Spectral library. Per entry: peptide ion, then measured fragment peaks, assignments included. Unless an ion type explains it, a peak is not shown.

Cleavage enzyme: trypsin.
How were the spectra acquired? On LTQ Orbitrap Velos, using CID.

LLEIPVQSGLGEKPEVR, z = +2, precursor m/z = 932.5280
274.186 4 y2
356.217 16 b3
441.306 5 a4
469.302 7 b4
500.282 28 y4
600.322 2 y11++
628.376 24 y5
689.379 4 y13-H2O++
689.873 5 y13-NH3++
698.382 100 y13++
754.924 39 y14++
757.420 4 y6
793.480 3 b7
810.432 4 y15-H2O++
814.439 15 y7
819.447 17 y15++
875.988 3 y16++
880.511 3 b8
984.546 11 y9
1050.621 4 b10
1071.577 18 y10
1182.606 2 y11-NH3
1199.633 9 y11
1236.678 10 b12
1298.713 3 y12
1364.777 8 b13
1378.730 4 y13-NH3
1395.755 83 y13
1590.868 6 b15
Chance of being right: 99%

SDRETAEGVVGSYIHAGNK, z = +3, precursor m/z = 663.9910
389.215 24 y4
445.230 14 y8++
464.211 13 b9-H2O++
473.216 40 b9++
473.746 30 y9++
514.271 12 y10-H2O++
522.751 21 b10++
523.276 57 y10++
526.273 33 y5
596.639 35 y17+++
639.357 39 y6
789.333 14 b7
801.377 31 b15++
802.422 21 y7
836.900 18 b16++
846.358 31 b8
889.452 27 y8
922.429 15 b18++
928.463 10 y9-H2O
945.427 75 b9
946.470 100 y9
1044.490 22 b10
1045.538 33 y10
Chance of being right: 99%

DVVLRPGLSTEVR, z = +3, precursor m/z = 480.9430
187.107 19 a2
215.102 13 b2
274.187 1 y2
314.171 7 b3
409.578 2 y11+++
417.250 1 b8-NH3++
425.761 1 b8++
429.738 2 y8++
507.788 5 y9++
564.330 35 y10++
591.311 2 y5
604.861 2 y11-H2O++
613.864 100 y11++
Chance of being right: 99%

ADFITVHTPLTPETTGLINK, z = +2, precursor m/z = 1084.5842
629.327 13 b6-H2O
647.337 6 b6
746.441 8 y7
752.410 16 y14-H2O++
756.404 4 a7
761.416 7 y14++
766.385 5 b7-H2O
784.397 24 b7
841.421 8 b16++
852.470 5 y16-H2O++
861.474 7 y16++
867.434 15 b8-H2O
885.445 70 b8
888.960 4 b17-H2O++
897.971 4 b17++
954.517 4 b18++
955.503 5 y9-NH3
972.536 36 y9
982.545 24 y18-H2O++
991.551 43 y18++
1178.620 14 b11-H2O
1196.632 14 b11
1266.702 4 y12-NH3
1283.719 100 y12
1384.764 38 y13
1422.723 4 b13
1503.808 12 y14-H2O
1521.823 40 y14
1620.901 4 y15
1794.927 4 b17
1908.012 5 b18
Chance of being right: 99%